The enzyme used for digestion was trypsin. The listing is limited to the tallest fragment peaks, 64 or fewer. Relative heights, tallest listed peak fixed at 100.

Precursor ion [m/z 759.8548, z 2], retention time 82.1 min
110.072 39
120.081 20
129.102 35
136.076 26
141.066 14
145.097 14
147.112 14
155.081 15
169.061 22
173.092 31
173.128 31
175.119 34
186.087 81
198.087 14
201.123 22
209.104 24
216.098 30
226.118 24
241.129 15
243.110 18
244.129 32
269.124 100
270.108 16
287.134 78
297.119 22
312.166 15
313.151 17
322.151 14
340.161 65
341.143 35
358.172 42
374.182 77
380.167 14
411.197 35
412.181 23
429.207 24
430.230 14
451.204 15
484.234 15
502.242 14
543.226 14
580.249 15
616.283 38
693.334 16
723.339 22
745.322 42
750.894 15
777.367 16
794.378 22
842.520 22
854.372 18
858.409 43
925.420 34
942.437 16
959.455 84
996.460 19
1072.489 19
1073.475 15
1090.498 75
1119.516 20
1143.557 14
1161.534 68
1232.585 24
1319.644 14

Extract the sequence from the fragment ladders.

The precursor at m/z 759.8548, charge 2+, has a neutral mass of 1517.695 Da.

From a start of water plus a proton (19.018), the y ions read from the C-terminal end:
y? 374.182: +355.164 = residues not identified by this step
y? 502.242: +128.060 = Q
y? 616.283: +114.041 = N
y? 745.322: +129.039 = E
y? 858.409: +113.087 = L/I
y? 959.455: +101.046 = T
y? 1090.498: +131.043 = M
y? 1161.534: +71.036 = A
Spacing between the final y ion and MH+: 357.17 = residues not identified by this step

b-ion ladder, read starting at the N-terminus, from a single proton (1.007):
b2 186.087: +185.080 = a gap consistent with A + N, or G + Q
b3 287.134: +101.047 = T
b4 358.172: +71.038 = A
b5 429.207: +71.035 = A

Sequence with mass gaps: <185.080>TAAMTLENQ<355.164>. Any L could be I.

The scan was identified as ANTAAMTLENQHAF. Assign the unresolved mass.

AN accounts for the 185.080 gap (calc. 185.080).
HAF accounts for the 355.164 gap (calc. 355.164).
Calculated mass 1517.693 Da; observed 1517.695 Da.

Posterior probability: 0.99
Assigned peaks: 374.182 y3, 502.242 y4, 616.283 y5, 745.322 y6, 858.409 y7, 959.455 y8, 1090.498 y9, 1161.534 y10, 186.087 b2, 287.134 b3, 358.172 b4, 429.207 b5, 942.437 y8-NH3, 1072.489 y9-H2O, 1073.475 y9-NH3, 169.061 b2-NH3, 269.124 b3-H2O, 270.108 b3-NH3, 340.161 b4-H2O, 341.143 b4-NH3, 411.197 b5-H2O, 412.181 b5-NH3, 543.226 b6-NH3, 145.097 TA-CO internal, 155.081 TA-H2O internal, 173.092 TA internal, 198.087 NT-H2O internal, 209.104 HA internal, 216.098 NT internal, 226.118 TAA-H2O internal, 243.110 NQ internal, 244.129 TAA internal, 380.167 NQH internal, 451.204 NQHA internal, 110.072 immonium H, 120.081 immonium F